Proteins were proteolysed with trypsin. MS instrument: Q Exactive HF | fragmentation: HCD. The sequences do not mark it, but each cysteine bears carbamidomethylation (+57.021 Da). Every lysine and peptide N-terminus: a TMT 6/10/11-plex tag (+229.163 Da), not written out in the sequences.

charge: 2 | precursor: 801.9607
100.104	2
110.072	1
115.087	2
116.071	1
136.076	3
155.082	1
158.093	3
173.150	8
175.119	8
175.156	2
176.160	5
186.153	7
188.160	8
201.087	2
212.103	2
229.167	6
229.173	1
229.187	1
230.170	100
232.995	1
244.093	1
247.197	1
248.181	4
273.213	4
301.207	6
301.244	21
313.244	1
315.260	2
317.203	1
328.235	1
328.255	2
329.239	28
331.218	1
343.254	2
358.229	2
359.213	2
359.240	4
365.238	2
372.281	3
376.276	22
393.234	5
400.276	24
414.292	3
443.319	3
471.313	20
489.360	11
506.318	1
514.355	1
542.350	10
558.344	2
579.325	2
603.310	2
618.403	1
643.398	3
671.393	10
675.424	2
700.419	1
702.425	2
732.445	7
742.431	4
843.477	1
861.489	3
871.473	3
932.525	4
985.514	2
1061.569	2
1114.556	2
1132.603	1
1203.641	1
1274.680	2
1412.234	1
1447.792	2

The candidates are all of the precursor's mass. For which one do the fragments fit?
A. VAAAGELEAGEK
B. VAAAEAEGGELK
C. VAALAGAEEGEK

B, which is VAAAEAEGGELK.

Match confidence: 99%
Assigned peaks: 376.276 = y1, 489.360 = y2, 618.403 = y3, 675.424 = y4, 732.445 = y5, 861.489 = y6, 932.525 = y7, 1061.569 = y8, 1132.603 = y9, 1203.641 = y10, 1274.680 = y11, 329.239 = b1, 400.276 = b2, 471.313 = b3, 542.350 = b4, 671.393 = b5, 742.431 = b6, 871.473 = b7, 985.514 = b9, 1114.556 = b10, 843.477 = y6-H2O, 301.244 = a1, 372.281 = a2, 443.319 = a3, 514.355 = a4, 643.398 = a5, 201.087 = int AE, 244.093 = int EGG, 230.170 = intact tag